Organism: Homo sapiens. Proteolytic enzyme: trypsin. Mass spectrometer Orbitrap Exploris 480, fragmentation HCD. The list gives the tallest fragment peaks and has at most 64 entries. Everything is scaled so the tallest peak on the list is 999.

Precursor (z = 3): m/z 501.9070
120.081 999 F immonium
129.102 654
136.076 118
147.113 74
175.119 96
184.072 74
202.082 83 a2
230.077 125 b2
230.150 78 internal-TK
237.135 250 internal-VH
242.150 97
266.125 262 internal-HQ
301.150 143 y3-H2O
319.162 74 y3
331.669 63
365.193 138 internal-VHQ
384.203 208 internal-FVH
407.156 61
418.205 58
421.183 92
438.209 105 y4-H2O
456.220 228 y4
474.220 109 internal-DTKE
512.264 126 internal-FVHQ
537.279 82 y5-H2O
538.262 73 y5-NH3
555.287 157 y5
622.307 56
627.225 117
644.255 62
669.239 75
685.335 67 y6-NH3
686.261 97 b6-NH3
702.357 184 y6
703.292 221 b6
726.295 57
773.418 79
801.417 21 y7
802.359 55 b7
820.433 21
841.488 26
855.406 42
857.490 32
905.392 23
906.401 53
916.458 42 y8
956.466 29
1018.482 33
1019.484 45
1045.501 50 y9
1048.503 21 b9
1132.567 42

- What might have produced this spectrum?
  #1 NDTKEDVFVHQTA | 99%

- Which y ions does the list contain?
  y3, y4, y5, y6, y7, y8 and y9.

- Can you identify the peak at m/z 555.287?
  At m/z 555.287: y5, corresponding to the last 5 residues (VHQTA), charge 1+.

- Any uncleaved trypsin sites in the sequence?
  1 altogether: after K4.

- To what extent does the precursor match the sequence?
  Taking 501.9073 as the calculated m/z, the error equals -0.6 ppm.